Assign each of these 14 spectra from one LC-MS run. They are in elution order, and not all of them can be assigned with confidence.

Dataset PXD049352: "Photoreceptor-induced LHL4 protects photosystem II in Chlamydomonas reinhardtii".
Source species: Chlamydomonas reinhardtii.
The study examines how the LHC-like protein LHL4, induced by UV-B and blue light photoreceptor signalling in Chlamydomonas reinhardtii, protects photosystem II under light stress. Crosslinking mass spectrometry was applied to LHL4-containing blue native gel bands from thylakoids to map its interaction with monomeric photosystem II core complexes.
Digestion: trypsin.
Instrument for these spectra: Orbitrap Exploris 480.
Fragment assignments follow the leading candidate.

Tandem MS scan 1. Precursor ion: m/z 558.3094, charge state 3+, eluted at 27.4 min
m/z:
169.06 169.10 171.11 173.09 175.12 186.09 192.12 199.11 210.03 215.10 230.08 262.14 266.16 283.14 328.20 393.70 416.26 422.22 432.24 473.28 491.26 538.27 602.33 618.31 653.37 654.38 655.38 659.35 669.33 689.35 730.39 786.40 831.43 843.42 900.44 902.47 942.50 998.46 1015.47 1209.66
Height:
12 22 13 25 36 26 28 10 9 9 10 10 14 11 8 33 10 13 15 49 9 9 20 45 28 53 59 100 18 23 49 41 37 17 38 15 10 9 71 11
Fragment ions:
ion	m/z
y1 +R	175.12
y4 +AVA	416.26
y5 +G	473.28
y6 +E	602.33
y7 +G	659.35
y8 +A	730.39
y9 +T	831.43
y10 +A	902.47
y13 +PLP	1209.66
b2 +TP	199.11
y3-NH3	328.20
y11-H2O++	491.26
a2	171.11
Proposed sequence: TPHKPLPATAGEGAVAR 0.99
Share of listed intensity explained: 36%
Measured neutral mass: 1671.906 Da
Specificity: one end was not made by the enzyme

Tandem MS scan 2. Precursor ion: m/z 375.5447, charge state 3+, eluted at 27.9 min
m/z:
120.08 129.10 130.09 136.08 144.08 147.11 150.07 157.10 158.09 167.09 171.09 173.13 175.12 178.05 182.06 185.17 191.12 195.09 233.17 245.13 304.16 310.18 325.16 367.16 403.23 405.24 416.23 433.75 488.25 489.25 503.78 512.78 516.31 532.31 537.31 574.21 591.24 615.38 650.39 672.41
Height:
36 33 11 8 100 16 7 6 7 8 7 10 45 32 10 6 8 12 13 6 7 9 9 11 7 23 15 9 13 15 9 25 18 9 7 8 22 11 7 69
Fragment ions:
ion	m/z
y1 +R	175.12
y2 +E	304.16
y3 +V	403.23
y4 +L	516.31
y5 +V	615.38
y6 +G	672.41
y7++ +H	405.24
y8++ +G	433.75
y10++ +GT	512.78
b2 +VG	157.10
y1-NH3	158.09
y10-H2O++	503.78
a2	129.10
Proposed sequence: VGTGHGVLVER picked at isotope +1 0.90
Share of listed intensity explained: 40%
Measured neutral mass: 1123.612 Da (M+1 peak)

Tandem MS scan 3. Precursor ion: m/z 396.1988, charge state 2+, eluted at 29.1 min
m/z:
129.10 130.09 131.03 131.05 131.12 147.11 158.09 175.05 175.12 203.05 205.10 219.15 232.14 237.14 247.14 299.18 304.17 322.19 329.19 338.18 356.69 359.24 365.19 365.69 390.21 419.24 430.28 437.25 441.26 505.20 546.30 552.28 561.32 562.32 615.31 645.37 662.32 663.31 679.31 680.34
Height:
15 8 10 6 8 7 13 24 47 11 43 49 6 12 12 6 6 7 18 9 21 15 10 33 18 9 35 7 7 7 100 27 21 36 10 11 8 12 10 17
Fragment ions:
ion	m/z
y1 +R	175.12
y3 +AL	359.24
y4 +A	430.28
y5 +M	561.32
y1-NH3	158.09
Proposed sequence: M[Oxidation]T[Dehydrated]MAALR 0.85 or none of these 0.15
Share of listed intensity explained: 18%
Measured neutral mass: 790.383 Da

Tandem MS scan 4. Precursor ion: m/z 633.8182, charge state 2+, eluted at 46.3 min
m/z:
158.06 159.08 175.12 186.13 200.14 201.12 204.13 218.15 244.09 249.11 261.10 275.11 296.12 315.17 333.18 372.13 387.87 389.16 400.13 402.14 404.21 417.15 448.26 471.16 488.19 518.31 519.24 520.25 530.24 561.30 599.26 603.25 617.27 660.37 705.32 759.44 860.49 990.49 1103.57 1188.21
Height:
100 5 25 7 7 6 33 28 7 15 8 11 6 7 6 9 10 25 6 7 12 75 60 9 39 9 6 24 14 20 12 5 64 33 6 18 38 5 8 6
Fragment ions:
ion	m/z
y1 +R	175.12
y5	561.30
y6 +V	660.37
y7 +V	759.44
y8 +T	860.49
y10 +N[Deamidated]Q	1103.57
Proposed sequence: YN[Deamidated]QTVVSAVER 0.99
Share of listed intensity explained: 18%
Measured neutral mass: 1265.622 Da

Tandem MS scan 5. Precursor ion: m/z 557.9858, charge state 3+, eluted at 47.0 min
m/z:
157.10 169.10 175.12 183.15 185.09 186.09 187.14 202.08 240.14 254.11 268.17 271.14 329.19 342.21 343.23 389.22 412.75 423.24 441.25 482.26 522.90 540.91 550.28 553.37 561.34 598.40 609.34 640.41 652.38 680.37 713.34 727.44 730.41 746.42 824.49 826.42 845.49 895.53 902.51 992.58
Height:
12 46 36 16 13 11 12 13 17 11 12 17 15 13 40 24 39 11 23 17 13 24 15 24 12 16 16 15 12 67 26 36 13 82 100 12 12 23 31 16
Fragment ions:
ion	m/z
y3 +PVK	343.23
y5 +PL	553.37
y6 +S	640.41
y7 +S	727.44
y8 +P	824.49
y8++	412.75
y9 +A	895.53
y10 +P	992.58
b4	441.25
b6 +PA	609.34
b7 +A	680.37
b8++ +P	389.22
b4-H2O	423.24
a7	652.38
int(PS-CO)	157.10
int(PA)	169.10
int(PS)	185.09
int(PAA)	240.14
int(PSSPL)	482.26
Proposed sequence: D[Dehydrated]SKKPAAPAPSSPLPVK 0.50 or DS[Dehydrated]KKPAAPAPSSPLPVK 0.35 or none of these 0.15
Measured neutral mass: 1670.936 Da

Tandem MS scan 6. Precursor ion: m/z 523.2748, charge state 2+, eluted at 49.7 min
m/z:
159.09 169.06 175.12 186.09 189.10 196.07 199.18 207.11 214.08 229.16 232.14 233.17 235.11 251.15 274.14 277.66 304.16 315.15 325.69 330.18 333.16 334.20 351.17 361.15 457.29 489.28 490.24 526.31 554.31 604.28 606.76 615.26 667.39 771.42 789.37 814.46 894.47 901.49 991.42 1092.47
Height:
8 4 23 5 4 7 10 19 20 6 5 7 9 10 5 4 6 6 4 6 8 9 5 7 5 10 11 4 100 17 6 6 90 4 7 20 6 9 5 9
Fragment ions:
ion	m/z
y1 +R	175.12
y2 +G	232.14
y4 +PK	457.29
y5 +D[Dehydrated]	554.31
y5++	277.66
y6 +L	667.39
y6++	334.20
y7 +F	814.46
y8 +S	901.49
y6-NH3++	325.69
b3-H2O	214.08
b4-H2O	361.15
int(SF-CO)	207.11
int(SF)	235.11
Proposed sequence: GSSFLD[Dehydrated]PKGR 0.90
Share of listed intensity explained: 64%
Measured neutral mass: 1044.535 Da

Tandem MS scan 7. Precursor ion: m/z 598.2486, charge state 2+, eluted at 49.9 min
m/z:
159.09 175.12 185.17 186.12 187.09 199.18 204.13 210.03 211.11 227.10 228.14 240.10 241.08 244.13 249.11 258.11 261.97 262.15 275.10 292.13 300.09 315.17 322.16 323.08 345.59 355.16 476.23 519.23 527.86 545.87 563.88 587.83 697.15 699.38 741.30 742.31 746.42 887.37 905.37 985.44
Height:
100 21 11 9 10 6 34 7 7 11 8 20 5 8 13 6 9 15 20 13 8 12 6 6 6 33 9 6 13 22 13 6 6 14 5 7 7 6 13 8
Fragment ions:
ion	m/z
y2 +WS	292.13
b2 +EQ	258.11
b6	741.30
b2-H2O	240.10
b2-NH3	241.08
int(QEP)	355.16
W immonium	159.09
Proposed sequence: EQEPEQYWS 0.65 or none of these 0.35
Measured neutral mass: 1194.483 Da

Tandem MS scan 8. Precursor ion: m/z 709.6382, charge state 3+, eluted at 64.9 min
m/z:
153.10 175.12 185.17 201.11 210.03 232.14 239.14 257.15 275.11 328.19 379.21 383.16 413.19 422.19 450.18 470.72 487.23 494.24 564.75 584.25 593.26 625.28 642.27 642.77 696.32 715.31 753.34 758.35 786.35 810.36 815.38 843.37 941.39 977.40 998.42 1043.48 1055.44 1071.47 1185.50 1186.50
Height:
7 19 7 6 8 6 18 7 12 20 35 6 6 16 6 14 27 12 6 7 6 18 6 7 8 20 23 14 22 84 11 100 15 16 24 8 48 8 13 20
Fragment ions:
ion	m/z
y1 +R	175.12
y2 +G	232.14
y3 +F	379.21
y4 +D	494.24
y5 +M	625.28
y6 +A	696.32
y7 +G	753.34
y8 +G	810.36
y9 +M	941.39
y10 +G	998.42
y11 +G	1055.44
y13++ +PM	642.27
b4	487.23
b8	715.31
b9 +A	786.35
b10 +G	843.37
b10++	422.19
b11++ +P	470.72
b12 +M	1071.47
b13++ +G	564.75
b14 +G	1185.50
b14++	593.26
b10-H2O++	413.19
a9	758.35
a10	815.38
a12	1043.48
y13++ isotope	642.77
b14 isotope	1186.50
Proposed sequence: RSQN[Deamidated]GGGGAGPMGGMGGAMDFGR picked at isotope +1 0.85 or none of these 0.15
Share of listed intensity explained: 83%
Measured neutral mass: 2125.893 Da (M+1 peak)

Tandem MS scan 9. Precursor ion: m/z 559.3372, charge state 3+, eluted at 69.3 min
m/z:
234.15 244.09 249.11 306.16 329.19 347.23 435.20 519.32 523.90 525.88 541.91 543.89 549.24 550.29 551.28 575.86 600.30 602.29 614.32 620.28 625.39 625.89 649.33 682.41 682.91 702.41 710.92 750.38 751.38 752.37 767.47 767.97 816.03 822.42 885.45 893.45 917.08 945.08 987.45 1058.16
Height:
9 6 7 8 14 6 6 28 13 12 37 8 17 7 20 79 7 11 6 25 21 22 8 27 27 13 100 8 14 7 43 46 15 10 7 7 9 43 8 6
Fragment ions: none made
Proposed sequence: none found
Measured neutral mass: 1674.990 Da

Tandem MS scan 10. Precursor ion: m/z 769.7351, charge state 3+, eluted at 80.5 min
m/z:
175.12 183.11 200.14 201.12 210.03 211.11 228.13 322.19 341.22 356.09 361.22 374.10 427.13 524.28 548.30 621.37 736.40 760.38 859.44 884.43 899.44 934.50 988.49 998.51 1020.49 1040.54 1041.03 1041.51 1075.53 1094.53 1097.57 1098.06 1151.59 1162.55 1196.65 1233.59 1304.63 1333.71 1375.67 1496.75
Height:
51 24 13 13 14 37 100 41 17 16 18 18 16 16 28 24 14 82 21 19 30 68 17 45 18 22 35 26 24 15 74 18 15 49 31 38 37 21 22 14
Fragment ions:
ion	m/z
y1 +R	175.12
y3 +VS	361.22
y4 +Y	524.28
y7 +NNF	899.44
y8 +V	998.51
y9 +V	1097.57
y10 +V	1196.65
y11 +H	1333.71
y18++	1040.54
b2 +LN	228.13
b2-NH3	211.11
b10-NH3	1094.53
a2	200.14
Proposed sequence: LNKGLD[Dehydrated]STYHVVVNNFYVSR 0.35 or LNKGLDS[Dehydrated]TYHVVVNNFYVSR 0.25 or LNKGLDST[Dehydrated]YHVVVNNFYVSR 0.20 or none of these 0.20
Measured neutral mass: 2306.183 Da

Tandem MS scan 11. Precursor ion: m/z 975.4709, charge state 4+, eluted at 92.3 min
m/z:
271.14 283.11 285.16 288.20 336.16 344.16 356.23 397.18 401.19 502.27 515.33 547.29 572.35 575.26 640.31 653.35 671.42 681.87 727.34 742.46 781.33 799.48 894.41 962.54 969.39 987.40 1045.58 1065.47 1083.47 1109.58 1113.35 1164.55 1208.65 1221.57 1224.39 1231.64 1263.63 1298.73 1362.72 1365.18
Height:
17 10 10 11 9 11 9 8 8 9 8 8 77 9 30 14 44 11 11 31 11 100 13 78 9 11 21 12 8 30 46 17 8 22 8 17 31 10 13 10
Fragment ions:
ion	m/z
y2 +IR	288.20
y4 +QV	515.33
y5 +G	572.35
y6 +V	671.42
y7 +A	742.46
y8 +G	799.48
y9 +Y	962.54
y10 +M[Oxidation]	1109.58
y11 +V	1208.65
y12++ +P	653.35
y13 +G	1362.72
y13++	681.87
y23++	1263.63
b3 +AYT	336.16
b9	987.40
y10-CH4SO	1045.58
y23-CH4SO++	1231.64
b9-H2O	969.39
b10-NH3	1083.47
int(GNV)	271.14
int(LGN)	285.16
int(PVM[Oxidation])	344.16
int(GPVM[Oxidation])	401.19
int(PAEW[Dioxidation]QH)	781.33
Proposed sequence: AYTDSSFNTLATTPAEW[Dioxidation]QHLGNVGPVM[Oxidation]YGAVGQVIR 0.35 or none of these 0.65
Measured neutral mass: 3897.854 Da

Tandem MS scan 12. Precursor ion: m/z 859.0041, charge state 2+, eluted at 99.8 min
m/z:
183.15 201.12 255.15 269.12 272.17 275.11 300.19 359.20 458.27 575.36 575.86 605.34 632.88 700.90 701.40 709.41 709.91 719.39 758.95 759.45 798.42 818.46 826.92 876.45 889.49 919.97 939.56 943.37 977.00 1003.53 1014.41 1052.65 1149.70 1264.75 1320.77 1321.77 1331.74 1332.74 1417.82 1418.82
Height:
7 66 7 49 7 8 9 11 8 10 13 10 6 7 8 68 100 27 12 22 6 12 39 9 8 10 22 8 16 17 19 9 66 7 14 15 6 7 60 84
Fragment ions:
ion	m/z
y8	939.56
y9 +L	1052.65
y10 +P	1149.70
y10++	575.36
y12 +GN	1320.77
y13 +P	1417.82
y13++	709.41
y14++ +V	758.95
b2 +TV	201.12
b3 +V	300.19
y13-NH3++	700.90
b9-NH3	876.45
int(PGN)	269.12
y10++ isotope	575.86
y13-NH3++ isotope	701.40
y13++ isotope	709.91
y14++ isotope	759.45
y12 isotope	1321.77
y13 isotope	1418.82
Proposed sequence: TVVPGNPLDD[Dehydrated]VKLLVR 0.20 or TVVPGNPLD[Dehydrated]DVKLLVR 0.15 or none of these 0.65
Measured neutral mass: 1715.994 Da

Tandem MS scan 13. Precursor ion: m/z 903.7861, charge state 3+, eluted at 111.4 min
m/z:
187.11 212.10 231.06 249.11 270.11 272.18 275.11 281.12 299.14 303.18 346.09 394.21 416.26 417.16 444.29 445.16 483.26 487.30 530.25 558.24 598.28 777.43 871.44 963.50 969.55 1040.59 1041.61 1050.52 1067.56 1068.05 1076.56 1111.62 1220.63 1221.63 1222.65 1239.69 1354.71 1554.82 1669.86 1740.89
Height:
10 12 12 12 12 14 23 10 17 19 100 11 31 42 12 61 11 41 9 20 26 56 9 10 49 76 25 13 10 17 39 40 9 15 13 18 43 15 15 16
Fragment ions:
ion	m/z
y2 +QR	303.18
y3 +I	416.26
y4 +A	487.30
y9	969.55
y10 +A	1040.59
y11 +A	1111.62
y12 +Q	1239.69
y13 +D	1354.71
y15 +SI	1554.82
y16 +D	1669.86
y17 +A	1740.89
y21++	1076.56
b2 +DD	231.06
b3 +D	346.09
b4 +V	445.16
b5 +L	558.24
y12-NH3	1222.65
y21-H2O++	1067.56
y21-NH3++	1068.05
a4	417.16
a5	530.25
int(PN)	212.10
int(PNS-H2O)	281.12
int(PNS)	299.14
int(PNSLA)	483.26
int(PNSLAD)	598.28
Proposed sequence: DDDVLPNSLADSIDQAAKATAE[Dehydrated]AIQR 0.65 or DDDVLPNSLADSIDQAAKAT[Dehydrated]AEAIQR 0.25
Measured neutral mass: 2708.336 Da

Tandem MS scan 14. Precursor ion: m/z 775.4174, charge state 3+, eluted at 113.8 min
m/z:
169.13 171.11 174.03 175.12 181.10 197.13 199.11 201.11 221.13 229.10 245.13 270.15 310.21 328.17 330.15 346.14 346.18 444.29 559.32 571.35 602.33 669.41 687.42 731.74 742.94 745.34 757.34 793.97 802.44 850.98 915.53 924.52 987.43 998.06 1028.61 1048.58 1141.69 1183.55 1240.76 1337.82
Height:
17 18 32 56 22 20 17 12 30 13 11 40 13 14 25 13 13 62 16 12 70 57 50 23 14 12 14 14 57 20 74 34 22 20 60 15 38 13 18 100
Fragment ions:
ion	m/z
y1 +R	175.12
y4 +GIV	444.29
y5 +D	559.32
y6 +K	687.42
y7 +D	802.44
y8 +L	915.53
y9 +L	1028.61
y10 +L	1141.69
y10++	571.35
y11 +V	1240.76
y12 +P	1337.82
y12++	669.41
y13++ +F	742.94
y15++ +DT	850.98
y16++ +F	924.52
y17++ +F	998.06
y18++ +T	1048.58
y19+++ +P	731.74
b2 +MP	229.10
b3 +T	330.15
b8	987.43
b10 +PV	1183.55
a2	201.11
int(PV-CO)	169.13
int(GI)	171.11
int(PT-H2O)	181.10
int(PV)	197.13
int(PT)	199.11
int(FP)	245.13
int(PVL)	310.21
int(PTF-H2O)	328.17
int(PTF)	346.18
Proposed sequence: MPTFFDTFPVLLLDKDGIVR 0.75 or none of these 0.25
Measured neutral mass: 2323.230 Da